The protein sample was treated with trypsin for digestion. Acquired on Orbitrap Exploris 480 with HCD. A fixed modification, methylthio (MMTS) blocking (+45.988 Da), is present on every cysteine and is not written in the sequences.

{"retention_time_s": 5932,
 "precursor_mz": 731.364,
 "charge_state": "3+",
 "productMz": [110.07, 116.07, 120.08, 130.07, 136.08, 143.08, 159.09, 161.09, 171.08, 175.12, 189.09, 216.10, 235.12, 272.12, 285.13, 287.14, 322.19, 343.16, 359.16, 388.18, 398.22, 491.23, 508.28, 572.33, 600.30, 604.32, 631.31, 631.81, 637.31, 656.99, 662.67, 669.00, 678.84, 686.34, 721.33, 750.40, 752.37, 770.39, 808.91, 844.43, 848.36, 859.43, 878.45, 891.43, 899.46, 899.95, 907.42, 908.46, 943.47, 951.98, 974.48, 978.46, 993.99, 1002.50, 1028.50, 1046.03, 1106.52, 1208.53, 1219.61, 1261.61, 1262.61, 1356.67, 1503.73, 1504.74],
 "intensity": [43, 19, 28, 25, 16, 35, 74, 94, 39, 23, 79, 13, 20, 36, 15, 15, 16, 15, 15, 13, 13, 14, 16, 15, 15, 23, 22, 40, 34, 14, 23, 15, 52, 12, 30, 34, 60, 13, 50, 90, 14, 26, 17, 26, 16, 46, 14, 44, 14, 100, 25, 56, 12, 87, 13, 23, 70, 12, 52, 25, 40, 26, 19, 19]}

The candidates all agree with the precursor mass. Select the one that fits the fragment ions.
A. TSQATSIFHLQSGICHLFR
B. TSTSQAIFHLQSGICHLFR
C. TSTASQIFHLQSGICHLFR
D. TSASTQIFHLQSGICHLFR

Option B, TSTSQAIFHLQSGICHLFR.

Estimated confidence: very strong, 99%
Peak identities:
| m/z | ion |
|---|---|
| 175.12 | y1 |
| 322.19 | y2 |
| 572.33 | y4 |
| 721.33 | y5 |
| 891.43 | y7 |
| 978.46 | y8 |
| 1106.52 | y9 |
| 1219.61 | y10 |
| 1356.67 | y11 |
| 678.84 | y11++ |
| 1503.73 | y12 |
| 752.37 | y12++ |
| 808.91 | y13++ |
| 844.43 | y14++ |
| 908.46 | y15++ |
| 951.98 | y16++ |
| 1002.50 | y17++ |
| 1046.03 | y18++ |
| 189.09 | b2 |
| 899.46 | y15-H2O++ |
| 899.95 | y15-NH3++ |
| 943.47 | y16-NH3++ |
| 993.99 | y17-NH3++ |
| 171.08 | b2-H2O |
| 272.12 | b3-H2O |
| 359.16 | b4-H2O |
| 161.09 | a2 |
| 216.10 | internal-SQ |
| 285.13 | internal-FH |
| 287.14 | internal-SQA |
| 388.18 | internal-TSQA |
| 398.22 | internal-IFH |
| 110.07 | Imm-H |
| 120.08 | Imm-F |
| 1504.74 | y12 M+1 |